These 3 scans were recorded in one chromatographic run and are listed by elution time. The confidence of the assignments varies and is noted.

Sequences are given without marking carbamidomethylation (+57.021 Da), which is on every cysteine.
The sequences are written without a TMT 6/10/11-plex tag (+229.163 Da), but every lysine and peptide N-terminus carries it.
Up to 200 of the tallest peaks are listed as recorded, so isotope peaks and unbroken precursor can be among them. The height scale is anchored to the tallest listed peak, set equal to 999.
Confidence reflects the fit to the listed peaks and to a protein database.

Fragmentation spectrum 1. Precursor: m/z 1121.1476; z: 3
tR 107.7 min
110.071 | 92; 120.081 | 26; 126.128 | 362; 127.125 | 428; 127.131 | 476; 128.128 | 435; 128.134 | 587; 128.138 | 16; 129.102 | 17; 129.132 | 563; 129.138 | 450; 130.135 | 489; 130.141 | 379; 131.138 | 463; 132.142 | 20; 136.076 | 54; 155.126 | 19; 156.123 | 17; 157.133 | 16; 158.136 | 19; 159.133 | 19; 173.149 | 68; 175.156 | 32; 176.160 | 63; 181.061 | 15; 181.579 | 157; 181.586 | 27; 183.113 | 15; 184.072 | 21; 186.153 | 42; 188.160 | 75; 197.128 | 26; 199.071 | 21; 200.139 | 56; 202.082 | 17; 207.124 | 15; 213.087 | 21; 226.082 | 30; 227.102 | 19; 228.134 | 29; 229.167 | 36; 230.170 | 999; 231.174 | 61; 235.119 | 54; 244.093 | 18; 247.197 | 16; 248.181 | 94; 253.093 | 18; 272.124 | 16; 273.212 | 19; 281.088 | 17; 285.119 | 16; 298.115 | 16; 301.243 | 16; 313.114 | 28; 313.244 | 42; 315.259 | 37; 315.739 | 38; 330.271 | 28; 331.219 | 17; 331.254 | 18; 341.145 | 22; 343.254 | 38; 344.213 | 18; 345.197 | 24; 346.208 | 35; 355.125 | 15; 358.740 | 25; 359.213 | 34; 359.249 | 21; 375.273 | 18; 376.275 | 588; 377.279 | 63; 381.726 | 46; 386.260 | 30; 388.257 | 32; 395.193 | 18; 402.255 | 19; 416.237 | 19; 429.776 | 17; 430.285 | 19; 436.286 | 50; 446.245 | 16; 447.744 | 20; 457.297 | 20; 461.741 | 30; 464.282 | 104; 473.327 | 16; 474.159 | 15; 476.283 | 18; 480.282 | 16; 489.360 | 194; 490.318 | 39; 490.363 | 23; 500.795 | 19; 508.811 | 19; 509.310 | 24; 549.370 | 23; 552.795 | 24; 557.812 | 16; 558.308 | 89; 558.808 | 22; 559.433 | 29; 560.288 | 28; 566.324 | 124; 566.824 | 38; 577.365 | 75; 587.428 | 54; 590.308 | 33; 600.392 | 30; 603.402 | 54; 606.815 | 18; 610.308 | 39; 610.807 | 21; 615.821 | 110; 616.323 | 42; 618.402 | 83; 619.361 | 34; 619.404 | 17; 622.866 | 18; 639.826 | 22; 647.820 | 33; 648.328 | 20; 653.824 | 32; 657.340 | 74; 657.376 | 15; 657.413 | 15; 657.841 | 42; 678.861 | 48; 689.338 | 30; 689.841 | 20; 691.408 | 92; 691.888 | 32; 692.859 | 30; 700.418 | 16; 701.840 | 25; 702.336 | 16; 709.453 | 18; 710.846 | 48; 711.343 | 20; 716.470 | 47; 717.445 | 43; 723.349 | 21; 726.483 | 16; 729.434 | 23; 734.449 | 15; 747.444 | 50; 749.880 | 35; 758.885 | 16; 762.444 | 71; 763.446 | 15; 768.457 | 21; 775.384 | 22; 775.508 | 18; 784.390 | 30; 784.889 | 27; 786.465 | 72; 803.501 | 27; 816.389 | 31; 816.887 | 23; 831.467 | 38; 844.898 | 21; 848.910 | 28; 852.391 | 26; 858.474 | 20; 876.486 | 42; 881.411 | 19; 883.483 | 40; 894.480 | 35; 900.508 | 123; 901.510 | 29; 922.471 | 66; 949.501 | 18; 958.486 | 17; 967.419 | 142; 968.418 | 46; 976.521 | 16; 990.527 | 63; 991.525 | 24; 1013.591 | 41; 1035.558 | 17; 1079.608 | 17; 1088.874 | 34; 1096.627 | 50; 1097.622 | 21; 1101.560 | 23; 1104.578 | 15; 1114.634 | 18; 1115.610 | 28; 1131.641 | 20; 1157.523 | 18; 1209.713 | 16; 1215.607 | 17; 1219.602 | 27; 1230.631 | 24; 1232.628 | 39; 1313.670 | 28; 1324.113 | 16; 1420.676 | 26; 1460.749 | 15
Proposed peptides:
- KESM[Oxidation]NDDT[Phospho]ANS[Phospho]EIT[Phospho]LNS[Phospho]NNIK - confident, 98%
Elemental formula: C117[13C]12H220N31[15N]3O59P4S
Calculated monoisotopic mass: 3360.4245 Da
Bond coverage: 9 of 20
Source protein: START domain-containing protein (PF3D7_0911100, Q8I341)
Position in protein: 354-374
Fragment ions:
  376.275 y1
  489.360 y2
  603.402 y3
  717.445 y4
  587.428 b1
  716.470 b2
  358.740 b2++
  803.501 b3
  402.255 b3++
  590.308 b6++
  647.820 b7++
  359.249 y1-NH3
  700.418 y4-NH3
  900.508 y6-H3PO4
  1013.591 y7-H3PO4
  1115.610 b6-CH4SO
  1230.631 b7-CH4SO
  689.338 b8-H3PO4++
  559.433 a1
  775.508 a3
  230.170 tag ion
  126.128 reporter ion
  127.125 reporter ion
  127.131 reporter ion
  128.128 reporter ion
  128.134 reporter ion
  128.138 reporter ion
  129.132 reporter ion
  129.138 reporter ion
  130.135 reporter ion
  130.141 reporter ion
  131.138 reporter ion
  132.142 reporter ion iso1
  231.174 tag ion iso1
  377.279 y1 iso1
  490.363 y2 iso1
  689.841 b8-H3PO4++ iso1
  901.510 y6-H3PO4 iso1

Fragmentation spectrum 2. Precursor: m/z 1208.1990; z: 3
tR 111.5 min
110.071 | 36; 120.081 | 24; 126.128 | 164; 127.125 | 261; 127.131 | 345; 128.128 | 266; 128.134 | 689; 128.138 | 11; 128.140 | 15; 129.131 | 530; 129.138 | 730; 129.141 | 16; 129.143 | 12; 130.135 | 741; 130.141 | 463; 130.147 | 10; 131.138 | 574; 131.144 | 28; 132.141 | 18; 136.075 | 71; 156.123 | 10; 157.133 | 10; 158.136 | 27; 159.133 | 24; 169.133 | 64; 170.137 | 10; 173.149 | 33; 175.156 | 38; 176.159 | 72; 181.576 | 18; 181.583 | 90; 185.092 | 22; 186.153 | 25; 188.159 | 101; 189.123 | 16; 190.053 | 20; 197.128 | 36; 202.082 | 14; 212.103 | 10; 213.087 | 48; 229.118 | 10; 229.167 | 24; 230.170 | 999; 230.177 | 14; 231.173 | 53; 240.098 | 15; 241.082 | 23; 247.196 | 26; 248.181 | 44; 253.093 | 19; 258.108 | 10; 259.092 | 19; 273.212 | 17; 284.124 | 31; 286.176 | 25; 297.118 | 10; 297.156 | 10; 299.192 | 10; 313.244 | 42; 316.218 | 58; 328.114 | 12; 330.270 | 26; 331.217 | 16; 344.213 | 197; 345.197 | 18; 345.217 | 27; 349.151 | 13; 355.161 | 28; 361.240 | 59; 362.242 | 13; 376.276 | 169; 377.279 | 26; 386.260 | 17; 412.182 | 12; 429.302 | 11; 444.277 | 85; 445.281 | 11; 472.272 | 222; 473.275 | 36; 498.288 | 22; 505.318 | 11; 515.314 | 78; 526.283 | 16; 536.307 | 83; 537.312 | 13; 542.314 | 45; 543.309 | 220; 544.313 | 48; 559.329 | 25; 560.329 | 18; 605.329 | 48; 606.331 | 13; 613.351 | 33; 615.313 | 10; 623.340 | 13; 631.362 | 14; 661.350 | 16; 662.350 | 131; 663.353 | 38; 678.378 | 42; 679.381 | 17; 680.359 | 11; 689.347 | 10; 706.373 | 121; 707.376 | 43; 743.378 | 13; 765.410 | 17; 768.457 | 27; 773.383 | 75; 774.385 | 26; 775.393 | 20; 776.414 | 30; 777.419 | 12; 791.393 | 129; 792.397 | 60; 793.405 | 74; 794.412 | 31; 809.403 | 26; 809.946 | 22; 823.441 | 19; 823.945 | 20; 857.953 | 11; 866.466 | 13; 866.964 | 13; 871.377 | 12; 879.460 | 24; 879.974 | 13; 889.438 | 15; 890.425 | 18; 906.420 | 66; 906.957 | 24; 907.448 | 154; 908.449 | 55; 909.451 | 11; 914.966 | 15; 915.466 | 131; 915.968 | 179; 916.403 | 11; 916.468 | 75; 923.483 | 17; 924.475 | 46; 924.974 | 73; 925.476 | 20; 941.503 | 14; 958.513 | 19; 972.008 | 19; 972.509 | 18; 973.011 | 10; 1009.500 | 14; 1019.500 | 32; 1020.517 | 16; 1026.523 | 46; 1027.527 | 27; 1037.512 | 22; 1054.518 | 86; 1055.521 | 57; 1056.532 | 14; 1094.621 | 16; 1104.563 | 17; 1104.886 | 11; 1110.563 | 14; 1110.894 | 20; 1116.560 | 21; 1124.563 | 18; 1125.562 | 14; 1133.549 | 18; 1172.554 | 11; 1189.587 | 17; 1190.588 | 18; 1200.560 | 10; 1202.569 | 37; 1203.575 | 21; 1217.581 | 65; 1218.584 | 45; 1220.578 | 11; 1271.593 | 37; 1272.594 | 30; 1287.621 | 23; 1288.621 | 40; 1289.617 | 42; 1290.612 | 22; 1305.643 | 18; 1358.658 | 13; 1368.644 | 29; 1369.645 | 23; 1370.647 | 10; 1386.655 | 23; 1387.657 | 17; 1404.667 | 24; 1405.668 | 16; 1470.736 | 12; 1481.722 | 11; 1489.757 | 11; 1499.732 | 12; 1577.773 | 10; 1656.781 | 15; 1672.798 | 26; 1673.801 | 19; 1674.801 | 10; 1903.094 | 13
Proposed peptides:
- NQAYSNFYAKS[Phospho]DLPSS[Phospho]NIDEGS[Phospho]CK - possible, 60%
- NQAYSNFYAKS[Phospho]DLPS[Phospho]SNIDEGS[Phospho]CK - unlikely, 35%
The doubt is over which residue is modified.
Source protein: Uncharacterized protein (PF3D7_0308300, O77324)
Position in protein: 292-315
Fragment ions under the best match:
  376.276 y1
  536.307 y2
  344.213 b1
  472.272 b2
  543.309 b3
  706.373 b4
  793.405 b5
  907.448 b6
  1054.518 b7
  1217.581 b8
  1288.621 b9
  823.441 b10++
  605.329 y3-H3PO4
  662.350 y4-H3PO4
  791.393 y5-H3PO4
  906.420 y6-H3PO4
  1019.500 y7-H3PO4
  1133.549 y8-H3PO4
  526.283 b3-NH3
  689.347 b4-NH3
  889.438 b6-H2O
  890.425 b6-NH3
  1200.560 b8-NH3
  1271.593 b9-NH3
  857.953 b11-H3PO4++
  915.466 b12-H3PO4++
  972.008 b13-H3PO4++
  316.218 a1
  444.277 a2
  515.314 a3
  678.378 a4
  765.410 a5
  1026.523 a7
  1189.587 a8
  185.092 int. PS
  202.082 int. SN
  229.118 int. DL
  349.151 int. SNF
  429.302 int. AK
  120.081 immonium F
  136.075 immonium Y
  230.170 tag ion
  126.128 reporter ion
  127.125 reporter ion
  127.131 reporter ion
  128.128 reporter ion
  128.134 reporter ion
  128.138 reporter ion
  128.140 reporter ion
  129.131 reporter ion
  129.138 reporter ion
  129.141 reporter ion
  129.143 reporter ion
  130.135 reporter ion
  130.141 reporter ion
  130.147 reporter ion
  131.138 reporter ion
  131.144 reporter ion
  132.141 reporter ion iso1
  231.173 tag ion iso1
  345.217 b1 iso1
  377.279 y1 iso1
  445.281 a2 iso1
  473.275 b2 iso1
  537.312 y2 iso1
  544.313 b3 iso1
  606.331 y3-H3PO4 iso1
  663.353 y4-H3PO4 iso1
  679.381 a4 iso1
  707.376 b4 iso1
  792.397 y5-H3PO4 iso1
  794.412 b5 iso1
  823.945 b10++ iso1
  908.449 b6 iso1
  909.451 b6 iso2
  915.968 b12-H3PO4++ iso1
  916.468 b12-H3PO4++ iso2
  972.509 b13-H3PO4++ iso1
  973.011 b13-H3PO4++ iso2
  1027.527 a7 iso1
  1055.521 b7 iso1
  1056.532 b7 iso2
  1190.588 a8 iso1
  1218.584 b8 iso1
  1272.594 b9-NH3 iso1
  1289.617 b9 iso1
  1290.612 b9 iso2

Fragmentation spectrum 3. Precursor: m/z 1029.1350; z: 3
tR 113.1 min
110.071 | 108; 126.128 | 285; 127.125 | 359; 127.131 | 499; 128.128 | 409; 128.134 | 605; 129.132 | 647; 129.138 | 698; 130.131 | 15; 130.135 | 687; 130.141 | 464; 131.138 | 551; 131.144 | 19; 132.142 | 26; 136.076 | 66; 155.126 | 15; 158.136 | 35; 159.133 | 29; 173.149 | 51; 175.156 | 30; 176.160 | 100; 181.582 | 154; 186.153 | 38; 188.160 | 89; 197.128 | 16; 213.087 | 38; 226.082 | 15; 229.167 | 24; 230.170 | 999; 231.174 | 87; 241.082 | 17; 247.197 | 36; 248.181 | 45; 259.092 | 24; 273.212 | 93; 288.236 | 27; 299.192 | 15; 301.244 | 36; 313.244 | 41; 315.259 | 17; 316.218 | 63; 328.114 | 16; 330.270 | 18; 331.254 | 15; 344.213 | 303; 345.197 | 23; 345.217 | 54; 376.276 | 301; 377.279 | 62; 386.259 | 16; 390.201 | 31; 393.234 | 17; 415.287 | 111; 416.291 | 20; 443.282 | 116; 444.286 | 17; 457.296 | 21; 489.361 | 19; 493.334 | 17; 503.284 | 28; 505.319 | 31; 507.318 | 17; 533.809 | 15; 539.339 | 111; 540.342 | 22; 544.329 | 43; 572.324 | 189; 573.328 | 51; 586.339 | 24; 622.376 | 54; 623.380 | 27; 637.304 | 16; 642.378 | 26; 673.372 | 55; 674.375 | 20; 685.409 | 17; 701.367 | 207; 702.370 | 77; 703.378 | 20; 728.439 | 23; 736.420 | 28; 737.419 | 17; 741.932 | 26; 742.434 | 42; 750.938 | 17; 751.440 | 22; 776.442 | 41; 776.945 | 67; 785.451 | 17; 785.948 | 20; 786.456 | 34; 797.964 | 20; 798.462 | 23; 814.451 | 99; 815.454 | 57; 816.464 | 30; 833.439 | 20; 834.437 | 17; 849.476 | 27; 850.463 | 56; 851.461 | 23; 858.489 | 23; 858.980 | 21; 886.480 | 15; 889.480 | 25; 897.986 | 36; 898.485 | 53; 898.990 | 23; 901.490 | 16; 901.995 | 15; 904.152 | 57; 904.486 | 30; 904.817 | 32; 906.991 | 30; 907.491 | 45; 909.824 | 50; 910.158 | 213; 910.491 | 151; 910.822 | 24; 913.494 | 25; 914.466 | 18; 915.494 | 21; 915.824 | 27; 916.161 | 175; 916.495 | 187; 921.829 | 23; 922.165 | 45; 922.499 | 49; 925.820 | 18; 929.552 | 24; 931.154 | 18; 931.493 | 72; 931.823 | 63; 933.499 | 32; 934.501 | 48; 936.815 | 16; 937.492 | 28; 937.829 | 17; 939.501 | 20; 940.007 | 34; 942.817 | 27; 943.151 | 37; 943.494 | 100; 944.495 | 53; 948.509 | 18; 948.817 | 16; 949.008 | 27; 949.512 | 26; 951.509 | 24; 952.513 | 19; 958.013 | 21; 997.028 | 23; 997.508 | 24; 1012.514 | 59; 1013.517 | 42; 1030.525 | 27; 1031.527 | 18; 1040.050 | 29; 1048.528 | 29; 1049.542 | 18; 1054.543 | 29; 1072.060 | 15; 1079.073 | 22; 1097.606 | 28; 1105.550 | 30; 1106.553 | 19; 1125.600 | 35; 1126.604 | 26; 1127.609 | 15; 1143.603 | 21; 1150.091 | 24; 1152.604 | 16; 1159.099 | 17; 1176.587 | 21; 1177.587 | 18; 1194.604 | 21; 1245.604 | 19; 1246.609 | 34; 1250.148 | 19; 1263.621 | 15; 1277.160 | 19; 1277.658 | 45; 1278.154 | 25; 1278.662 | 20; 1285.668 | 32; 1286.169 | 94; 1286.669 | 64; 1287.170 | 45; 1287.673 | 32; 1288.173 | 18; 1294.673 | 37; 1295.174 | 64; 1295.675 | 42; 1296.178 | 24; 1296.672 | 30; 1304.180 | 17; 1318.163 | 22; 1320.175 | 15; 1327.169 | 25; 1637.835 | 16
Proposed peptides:
- NVEELES[Phospho]LKS[Phospho]AGDT[Phospho]NNM[Oxidation]YK - probable, 85%
- NVEELES[Phospho]LKSAGDT[Phospho]NNM[Oxidation]Y[Phospho]K - unlikely, 10%
The doubt is over which residue is modified.
Elemental formula: C113[13C]12H207N27[15N]3O51P3S
Calculated monoisotopic mass: 3084.3774 Da
Bond coverage: 9 of 18
Source protein: V-type proton ATPase subunit a, putative (PF3D7_0806800, Q8IAQ8)
Position in protein: 247-265
Fragment ions under the best match:
  376.276 y1
  539.339 y2
  914.466 y5
  344.213 b1
  443.282 b2
  572.324 b3
  701.367 b4
  814.451 b5
  943.494 b6
  622.376 y3-CH4SO
  736.420 y4-CH4SO
  850.463 y5-CH4SO
  1012.514 b7-H3PO4
  1125.600 b8-H3PO4
  741.932 b9-H3PO4++
  316.218 a1
  415.287 a2
  544.329 a3
  673.372 a4
  786.456 a5
  915.494 a6
  136.076 immonium Y
  230.170 tag ion
  126.128 reporter ion
  127.125 reporter ion
  127.131 reporter ion
  128.128 reporter ion
  128.134 reporter ion
  129.132 reporter ion
  129.138 reporter ion
  130.131 reporter ion
  130.135 reporter ion
  130.141 reporter ion
  131.138 reporter ion
  131.144 reporter ion
  132.142 reporter ion iso1
  231.174 tag ion iso1
  345.217 b1 iso1
  377.279 y1 iso1
  416.291 a2 iso1
  444.286 b2 iso1
  540.342 y2 iso1
  573.328 b3 iso1
  623.380 y3-CH4SO iso1
  674.375 a4 iso1
  702.370 b4 iso1
  703.378 b4 iso2
  737.419 y4-CH4SO iso1
  742.434 b9-H3PO4++ iso1
  815.454 b5 iso1
  816.464 b5 iso2
  851.461 y5-CH4SO iso1
  944.495 b6 iso1
  1013.517 b7-H3PO4 iso1
  1126.604 b8-H3PO4 iso1
  1127.609 b8-H3PO4 iso2

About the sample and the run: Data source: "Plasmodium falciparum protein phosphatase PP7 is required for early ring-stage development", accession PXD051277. The biological material was derived from Plasmodium falciparum 3D7. Experimental condition: strain: 3D7 DiCre PP7-HA:loxP; material: schizonts (saponin-lysed parasite pellet); medium: RPMI 1640 with Albumax II in human erythrocytes; extract: SMOAC phosphopeptide enrichment, basic reversed-phase fractionation; tmt channels: vehicle (DMSO) vs rapamycin-induced PP7 disruption, 5 each; fraction: fraction 4. The sample was digested using trypsin. Measured on Orbitrap Eclipse (HCD).